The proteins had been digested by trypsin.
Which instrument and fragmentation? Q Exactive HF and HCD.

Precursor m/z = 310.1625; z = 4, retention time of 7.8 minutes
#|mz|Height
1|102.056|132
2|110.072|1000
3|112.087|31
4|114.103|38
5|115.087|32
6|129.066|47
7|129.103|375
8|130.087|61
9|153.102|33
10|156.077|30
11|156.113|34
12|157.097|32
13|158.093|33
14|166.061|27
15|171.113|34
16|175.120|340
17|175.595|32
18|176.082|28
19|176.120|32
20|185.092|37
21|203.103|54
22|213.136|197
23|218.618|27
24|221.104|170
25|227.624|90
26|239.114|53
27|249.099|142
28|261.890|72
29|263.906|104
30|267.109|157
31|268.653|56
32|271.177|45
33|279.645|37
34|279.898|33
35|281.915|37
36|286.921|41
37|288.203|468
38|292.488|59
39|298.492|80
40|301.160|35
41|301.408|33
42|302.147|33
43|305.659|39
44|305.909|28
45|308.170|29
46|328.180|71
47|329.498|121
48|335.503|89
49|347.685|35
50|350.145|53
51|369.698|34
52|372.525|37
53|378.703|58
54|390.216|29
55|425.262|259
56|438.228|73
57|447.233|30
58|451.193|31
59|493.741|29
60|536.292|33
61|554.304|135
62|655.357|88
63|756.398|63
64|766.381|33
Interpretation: SKEHTTEHLR [very high]
Mods: none; Elemental formula: C51H84N18O18; Monoisotopic mass: 1236.6211 Da; Precursor mass error: -0.2 ppm; Matched intensity: 67%
Fragment annotation: Imm-H (110.072), y2 (288.203), y1 (175.120), y3 (425.262), y3^2 (213.136), int. HT-18 (221.104), int. EH (267.109), int. EH-18 (249.099), y4 (554.304), Imm-E (102.056), y5 (655.357), y7^3 (298.492), y7-18^2 (438.228), y5^2 (328.180), y6 (756.398), y6^2 (378.703), y4-18^2 (268.653), int. TT (203.103), int. HT (239.114), y2-17 (271.177), prec-18^4 (305.659), int. TT-18 (185.092), y6-18^2 (369.698), y1-17 (158.093), y4-18 (536.292), Imm-R-17 (112.087), y7^2 (447.233), prec-17^4 (305.909)